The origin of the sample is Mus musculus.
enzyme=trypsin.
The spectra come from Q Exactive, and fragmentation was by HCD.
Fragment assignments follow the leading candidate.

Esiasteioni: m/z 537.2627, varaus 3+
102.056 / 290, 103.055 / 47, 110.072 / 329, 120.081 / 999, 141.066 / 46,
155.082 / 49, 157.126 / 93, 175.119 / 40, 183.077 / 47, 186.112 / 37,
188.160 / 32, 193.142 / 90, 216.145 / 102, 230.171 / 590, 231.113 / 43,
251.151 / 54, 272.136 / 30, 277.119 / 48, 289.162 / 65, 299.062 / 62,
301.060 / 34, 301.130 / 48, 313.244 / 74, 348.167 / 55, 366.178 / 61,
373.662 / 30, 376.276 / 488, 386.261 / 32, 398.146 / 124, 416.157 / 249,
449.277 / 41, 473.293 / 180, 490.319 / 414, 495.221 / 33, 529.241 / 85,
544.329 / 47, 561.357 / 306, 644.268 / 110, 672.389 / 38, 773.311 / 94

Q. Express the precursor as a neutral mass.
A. Multiplying (m/z − 1.00728) by 3 gives a neutral mass of 1608.766 Da.

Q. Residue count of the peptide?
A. 11 residues in total.

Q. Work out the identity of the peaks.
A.
y1	376.276
y2	490.319
y3	561.357
b3	416.157
b4	529.241
b5	644.268
b6	773.311
y2-NH3	473.293
y3-NH3	544.329
y4-H2O	672.389
b3-H2O	398.146
HL internal	251.151
EF internal	277.119
YH internal	301.130
HLD internal	366.178
HLDE internal	495.221
immonium E	102.056
immonium H	110.072
immonium F	120.081
cleaved tag	230.171

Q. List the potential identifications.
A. DYHLDEFEANK[TMT6plex]
Match confidence: near certain

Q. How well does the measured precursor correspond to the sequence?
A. The computed m/z is 537.2614; the error is therefore +2.5 ppm.

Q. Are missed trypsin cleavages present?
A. The peptide contains none.